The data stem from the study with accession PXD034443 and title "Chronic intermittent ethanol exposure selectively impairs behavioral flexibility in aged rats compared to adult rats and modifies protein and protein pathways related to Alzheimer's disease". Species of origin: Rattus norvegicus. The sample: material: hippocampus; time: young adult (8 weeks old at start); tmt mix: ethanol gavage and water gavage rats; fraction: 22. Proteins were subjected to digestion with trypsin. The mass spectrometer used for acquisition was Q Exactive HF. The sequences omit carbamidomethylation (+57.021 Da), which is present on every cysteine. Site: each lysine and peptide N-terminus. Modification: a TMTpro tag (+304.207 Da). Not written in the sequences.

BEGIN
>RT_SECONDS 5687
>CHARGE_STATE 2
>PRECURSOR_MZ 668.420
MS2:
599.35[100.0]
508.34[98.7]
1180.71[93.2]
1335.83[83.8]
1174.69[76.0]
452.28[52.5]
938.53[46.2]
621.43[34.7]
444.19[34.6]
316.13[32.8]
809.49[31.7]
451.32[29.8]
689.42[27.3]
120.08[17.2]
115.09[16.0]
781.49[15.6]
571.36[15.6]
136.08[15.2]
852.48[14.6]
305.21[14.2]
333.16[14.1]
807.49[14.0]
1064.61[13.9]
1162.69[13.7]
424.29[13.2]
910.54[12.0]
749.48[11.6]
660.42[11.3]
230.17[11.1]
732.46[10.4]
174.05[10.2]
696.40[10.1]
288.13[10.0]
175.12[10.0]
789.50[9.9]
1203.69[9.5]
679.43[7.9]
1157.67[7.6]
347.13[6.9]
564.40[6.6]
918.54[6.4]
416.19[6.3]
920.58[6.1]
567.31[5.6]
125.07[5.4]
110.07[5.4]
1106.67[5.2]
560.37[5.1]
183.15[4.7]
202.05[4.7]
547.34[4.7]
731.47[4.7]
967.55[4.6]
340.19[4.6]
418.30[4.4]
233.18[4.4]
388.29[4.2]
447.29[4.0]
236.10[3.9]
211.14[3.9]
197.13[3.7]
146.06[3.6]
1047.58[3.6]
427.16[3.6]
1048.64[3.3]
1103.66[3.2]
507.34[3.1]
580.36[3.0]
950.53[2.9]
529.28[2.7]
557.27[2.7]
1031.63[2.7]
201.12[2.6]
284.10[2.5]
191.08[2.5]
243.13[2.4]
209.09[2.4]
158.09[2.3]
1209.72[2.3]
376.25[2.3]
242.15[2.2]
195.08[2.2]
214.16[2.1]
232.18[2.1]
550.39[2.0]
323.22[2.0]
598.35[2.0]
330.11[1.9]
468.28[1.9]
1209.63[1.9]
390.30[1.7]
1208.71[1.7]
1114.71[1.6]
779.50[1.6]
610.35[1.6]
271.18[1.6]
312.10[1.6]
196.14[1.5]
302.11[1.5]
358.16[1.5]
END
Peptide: LELFLQLR (90%)
Mods: only the fixed ones | Calculated mass: 1334.8247 Da | Intensity explained: 15% | Backbone bonds with an ion: 7 of 7 | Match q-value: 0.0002 | From protein: Triple functional domain protein (Trio, F1M0Z1) | Protein positions: 782-789 | Precursor neutral mass: 1334.825 Da
What each peak is: 175.12 = y1 +R; 789.50 = y6; 918.54 = y7 +E; 418.30 = b1 +L; 547.34 = b2 +E; 660.42 = b3 +L; 807.49 = b4 +F; 920.58 = b5 +L; 1048.64 = b6 +Q; 158.09 = y1-NH3; 271.18 = y2-NH3; 390.30 = a1; 779.50 = a4; 1335.83 = prec; 120.08 = immonium F; 305.21 = whole tag